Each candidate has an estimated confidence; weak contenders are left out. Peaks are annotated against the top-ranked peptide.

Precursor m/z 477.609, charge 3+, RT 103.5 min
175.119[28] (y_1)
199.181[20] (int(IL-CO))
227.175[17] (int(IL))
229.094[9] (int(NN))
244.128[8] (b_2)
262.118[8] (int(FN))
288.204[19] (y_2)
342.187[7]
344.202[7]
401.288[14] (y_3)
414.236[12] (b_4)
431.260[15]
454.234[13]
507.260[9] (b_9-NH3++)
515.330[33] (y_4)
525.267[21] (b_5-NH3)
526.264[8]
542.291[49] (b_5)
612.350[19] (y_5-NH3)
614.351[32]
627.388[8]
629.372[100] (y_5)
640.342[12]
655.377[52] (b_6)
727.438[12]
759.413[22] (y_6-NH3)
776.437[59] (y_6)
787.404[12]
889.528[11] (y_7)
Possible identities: {"KDVAQIFNNILR": "firm"}
Protein: Calcium-binding protein 39 (Cab39, Q06138); Organism: Mus musculus; Residues the ladder does not order: K1-D2, V3-A4

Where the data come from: Sampled organism(s): Mus musculus. Digest: trypsin. The instrument in this experiment was Orbitrap Exploris 480; ions were fragmented by HCD.